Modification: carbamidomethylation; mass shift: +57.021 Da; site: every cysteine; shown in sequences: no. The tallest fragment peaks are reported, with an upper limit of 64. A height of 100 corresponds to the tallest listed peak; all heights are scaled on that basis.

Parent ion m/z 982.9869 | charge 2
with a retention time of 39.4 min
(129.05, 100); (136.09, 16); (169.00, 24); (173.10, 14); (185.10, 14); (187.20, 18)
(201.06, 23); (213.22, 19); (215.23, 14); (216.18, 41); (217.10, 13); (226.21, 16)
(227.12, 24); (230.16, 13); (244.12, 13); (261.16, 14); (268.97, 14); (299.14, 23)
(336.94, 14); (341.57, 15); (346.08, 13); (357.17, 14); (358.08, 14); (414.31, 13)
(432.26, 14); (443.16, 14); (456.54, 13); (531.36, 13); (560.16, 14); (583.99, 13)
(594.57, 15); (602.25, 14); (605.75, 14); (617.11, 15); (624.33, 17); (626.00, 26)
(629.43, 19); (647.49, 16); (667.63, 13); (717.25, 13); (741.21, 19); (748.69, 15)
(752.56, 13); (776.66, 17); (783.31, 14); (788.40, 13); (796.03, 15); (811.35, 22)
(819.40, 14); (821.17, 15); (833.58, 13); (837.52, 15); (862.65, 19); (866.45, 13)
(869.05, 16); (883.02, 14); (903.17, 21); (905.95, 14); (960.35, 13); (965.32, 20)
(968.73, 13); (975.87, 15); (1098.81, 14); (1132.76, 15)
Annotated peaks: 261.16 (y2), 624.33 (y5), 1132.76 (y9), 883.02 (y14++), 201.06 (b2), 833.58 (b7), 129.05 (y1-H2O), 244.12 (y2-NH3), 173.10 (a2), 136.09 (immonium Y)
Putative IDs:
  LSKPEDYMTYISIYNK: 90%
Molecular formula: C90H137N19O28S
Calculated monoisotopic mass: 1963.9601 Da
Error: -0.4 ppm
From protein: Flagellar hook protein FlgE (flgE, P57422)
Precursor neutral mass: 1963.959 Da
Order taken from the database: L1-S2, K3-Y7, M8-I11, S12-Y14, N15-K16

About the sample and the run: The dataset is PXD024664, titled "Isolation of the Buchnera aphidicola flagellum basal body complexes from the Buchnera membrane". The biological material was derived from Buchnera aphidicola str. APS (Acyrthosiphon pisum). Experimental condition: strain: APS (symbiont of Acyrthosiphon pisum); material: Buchnera cells isolated from pea aphids; host: Acyrthosiphon pisum line LSR1, 4th instar. Digestion was done with trypsin. The data come from Orbitrap Fusion. Fragment m/z values are accurate only to about 0.5.